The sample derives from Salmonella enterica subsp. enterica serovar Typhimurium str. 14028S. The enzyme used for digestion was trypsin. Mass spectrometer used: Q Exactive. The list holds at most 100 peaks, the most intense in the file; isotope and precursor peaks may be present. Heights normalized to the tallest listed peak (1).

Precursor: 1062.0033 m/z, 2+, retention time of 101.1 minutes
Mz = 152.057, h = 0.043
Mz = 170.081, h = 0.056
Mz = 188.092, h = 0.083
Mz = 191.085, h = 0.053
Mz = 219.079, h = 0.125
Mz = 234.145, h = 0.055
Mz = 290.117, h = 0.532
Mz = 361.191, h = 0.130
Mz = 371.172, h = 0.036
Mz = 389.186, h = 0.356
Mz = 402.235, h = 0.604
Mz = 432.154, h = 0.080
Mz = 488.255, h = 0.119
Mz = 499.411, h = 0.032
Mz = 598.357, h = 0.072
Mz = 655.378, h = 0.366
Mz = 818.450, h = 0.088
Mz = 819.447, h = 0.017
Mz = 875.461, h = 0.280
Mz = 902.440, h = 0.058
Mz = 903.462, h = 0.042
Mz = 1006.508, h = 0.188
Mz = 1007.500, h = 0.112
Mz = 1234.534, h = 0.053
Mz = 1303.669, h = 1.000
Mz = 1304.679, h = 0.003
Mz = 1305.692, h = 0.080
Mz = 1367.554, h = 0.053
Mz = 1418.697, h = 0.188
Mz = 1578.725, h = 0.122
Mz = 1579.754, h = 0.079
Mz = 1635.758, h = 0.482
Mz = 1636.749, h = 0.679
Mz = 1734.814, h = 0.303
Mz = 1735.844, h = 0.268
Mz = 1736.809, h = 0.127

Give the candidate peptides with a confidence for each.
SMAVVGC(+57.02)DPSIMGYGPVPASK (confidence 99%)

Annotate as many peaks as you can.
191.085 is a2; 219.079 is b2; 234.145 is y2; 290.117 is b3; 361.191 is a4; 371.172 is b4-H2O; 389.186 is b4; 402.235 is y4; 432.154 is internal-VGC(+57.02)D; 488.255 is b5; 598.357 is y6; 655.378 is y7; 818.450 is y8; 819.447 is y8 isotope; 875.461 is y9; 1006.508 is y10; 1303.669 is y13; 1304.679 is y13 isotope; 1418.697 is y14; 1578.725 is y15; 1635.758 is y16; 1636.749 is y16 isotope; 1734.814 is y17